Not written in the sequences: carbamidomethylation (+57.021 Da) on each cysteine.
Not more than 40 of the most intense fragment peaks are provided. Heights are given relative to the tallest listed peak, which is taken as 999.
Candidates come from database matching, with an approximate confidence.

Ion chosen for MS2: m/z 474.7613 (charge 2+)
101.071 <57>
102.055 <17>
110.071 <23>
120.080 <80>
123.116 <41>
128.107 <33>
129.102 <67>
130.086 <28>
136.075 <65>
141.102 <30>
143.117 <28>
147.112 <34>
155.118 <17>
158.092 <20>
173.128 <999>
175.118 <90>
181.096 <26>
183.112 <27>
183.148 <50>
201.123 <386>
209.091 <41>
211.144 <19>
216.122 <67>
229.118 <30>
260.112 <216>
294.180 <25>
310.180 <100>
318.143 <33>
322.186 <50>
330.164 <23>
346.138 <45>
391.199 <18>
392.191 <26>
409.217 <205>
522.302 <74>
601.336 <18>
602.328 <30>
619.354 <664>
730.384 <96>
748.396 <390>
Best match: TVEPISFR
Probability: 99%
Chemical formula: C43H69N11O13 | Calculated monoisotopic mass: 947.5076 Da | Intensity explained: 79% | Bond coverage: 6 of 7 | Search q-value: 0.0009 | From protein: Coronin-A (corA, P27133) | Protein positions: 338-345
Fragment ions: 102.055: imm. E, 120.080: imm. F, 158.092: y1-NH3, 173.128: a2, 175.118: y1, 183.112: b2-H2O, 183.148: internal PI-CO, 201.123: b2, 211.144: internal PI, 229.118: internal VE, 310.180: y5²⁺, 322.186: y2, 330.164: b3, 392.191: y3-NH3, 409.217: y3, 522.302: y4, 602.328: y5-NH3, 619.354: y5, 730.384: y6-H2O, 748.396: y6

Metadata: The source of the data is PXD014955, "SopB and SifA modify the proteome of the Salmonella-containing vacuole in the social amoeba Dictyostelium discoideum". The study covers Dictyostelium discoideum and Salmonella enterica subsp. enterica serovar Typhimurium str. 14028S. Recorded for this sample: fraction: gel slice 6. The digest was prepared with trypsin. Data were collected with HCD fragmentation on Q Exactive.